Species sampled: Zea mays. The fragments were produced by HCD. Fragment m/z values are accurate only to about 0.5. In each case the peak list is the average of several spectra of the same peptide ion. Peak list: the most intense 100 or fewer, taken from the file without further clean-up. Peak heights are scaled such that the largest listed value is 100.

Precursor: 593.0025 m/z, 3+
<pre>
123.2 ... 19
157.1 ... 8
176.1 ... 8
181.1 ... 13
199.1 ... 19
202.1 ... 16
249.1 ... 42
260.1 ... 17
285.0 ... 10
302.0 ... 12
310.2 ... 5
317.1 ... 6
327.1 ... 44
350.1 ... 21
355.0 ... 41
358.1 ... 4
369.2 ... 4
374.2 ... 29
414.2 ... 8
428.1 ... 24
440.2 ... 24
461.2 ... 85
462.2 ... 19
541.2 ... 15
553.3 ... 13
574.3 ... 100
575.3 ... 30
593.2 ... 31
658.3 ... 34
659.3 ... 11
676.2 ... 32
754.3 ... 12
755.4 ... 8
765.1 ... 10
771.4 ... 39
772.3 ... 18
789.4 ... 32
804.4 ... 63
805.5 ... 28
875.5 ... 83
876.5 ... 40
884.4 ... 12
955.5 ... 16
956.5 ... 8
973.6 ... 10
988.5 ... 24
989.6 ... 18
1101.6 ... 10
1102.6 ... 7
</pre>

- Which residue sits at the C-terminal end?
  Lysine (K)

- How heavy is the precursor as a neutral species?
  Multiplying (m/z − 1.00728) by 3 gives a neutral mass of 1775.986 Da.

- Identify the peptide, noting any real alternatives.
  1. TFTPTQLLAMVLSNLK, high, 99%

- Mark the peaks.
  m/z 574.3: y5
m/z 461.2: y4
m/z 875.5: y8
m/z 804.4: y7
m/z 249.1: b2
m/z 876.5: y8 13C
m/z 771.4: b7-H2O
m/z 658.3: b6-H2O
m/z 789.4: b7
m/z 676.2: b6
m/z 575.3: y5 13C
m/z 374.2: y3
m/z 805.5: y7 13C
m/z 988.5: y9
m/z 350.1: b3
m/z 462.2: y4 13C
m/z 989.6: y9 13C
m/z 260.1: y2
m/z 955.5: b9-H2O
m/z 884.4: b8-H2O
m/z 973.6: b9
m/z 765.1: y14^2
m/z 1101.6: y10
m/z 956.5: b9-H2O 13C
m/z 1102.6: y10 13C